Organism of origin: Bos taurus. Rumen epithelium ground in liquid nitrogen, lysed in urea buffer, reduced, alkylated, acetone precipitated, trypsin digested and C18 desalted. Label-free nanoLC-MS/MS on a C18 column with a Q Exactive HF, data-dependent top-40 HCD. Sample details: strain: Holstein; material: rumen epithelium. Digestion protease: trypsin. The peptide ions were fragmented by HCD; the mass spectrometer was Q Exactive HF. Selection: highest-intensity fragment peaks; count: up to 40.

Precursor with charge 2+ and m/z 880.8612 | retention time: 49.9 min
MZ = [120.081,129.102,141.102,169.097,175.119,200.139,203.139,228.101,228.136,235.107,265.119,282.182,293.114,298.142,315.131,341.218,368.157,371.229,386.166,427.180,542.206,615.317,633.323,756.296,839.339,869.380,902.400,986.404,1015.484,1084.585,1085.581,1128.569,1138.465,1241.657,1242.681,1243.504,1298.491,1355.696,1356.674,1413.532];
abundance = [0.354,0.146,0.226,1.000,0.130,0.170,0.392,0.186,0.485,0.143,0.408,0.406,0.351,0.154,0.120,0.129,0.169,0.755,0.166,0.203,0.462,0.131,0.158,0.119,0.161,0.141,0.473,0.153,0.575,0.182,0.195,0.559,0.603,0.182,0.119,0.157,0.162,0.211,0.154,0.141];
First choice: FSLDC[Carbamidomethyl]PSC[Carbamidomethyl]DMMELR [probable]
Mods: carbamidomethylation on C5 and carbamidomethylation on C8
Calculated monoisotopic mass: 1759.7038 Da
Error: +2.3 ppm
Bonds covered: 5 of 13
Protein match: Cell division cycle and apoptosis regulator protein 1 (CCAR1, Q17R04)
Residues: 369-382
Species: Bos taurus
Neutral mass: 1759.708 Da
Stretches of unproven order: F1-S2, P6-L13
Identified fragments:
* 175.119 = y1
* 1138.465 = y9
* 1298.491 = y10
* 1413.532 = y11
* 235.107 = b2
* 120.081 = immonium F